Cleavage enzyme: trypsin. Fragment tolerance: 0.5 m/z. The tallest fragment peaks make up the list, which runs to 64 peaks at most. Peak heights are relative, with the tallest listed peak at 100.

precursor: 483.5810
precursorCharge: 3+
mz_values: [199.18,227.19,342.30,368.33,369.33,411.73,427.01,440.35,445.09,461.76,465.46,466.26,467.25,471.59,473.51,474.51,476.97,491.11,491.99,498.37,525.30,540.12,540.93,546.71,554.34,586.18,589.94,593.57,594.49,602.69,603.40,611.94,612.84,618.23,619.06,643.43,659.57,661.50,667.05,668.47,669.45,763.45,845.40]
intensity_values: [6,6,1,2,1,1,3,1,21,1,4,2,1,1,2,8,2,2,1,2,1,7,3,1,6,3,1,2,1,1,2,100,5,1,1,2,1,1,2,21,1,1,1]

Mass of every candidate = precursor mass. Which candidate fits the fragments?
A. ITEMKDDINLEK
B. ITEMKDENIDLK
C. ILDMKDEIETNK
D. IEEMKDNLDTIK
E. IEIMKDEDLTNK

Option C. In terms of matched b and y ions, the counts are 4 for A, 4 for B, 9 for C, 3 for D and 4 for E.

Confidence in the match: 99%
Fragment matches:
a2: 199.18
b2: 227.19
a4: 445.09
y9++: 554.34
y10++: 611.94
y11++: 668.47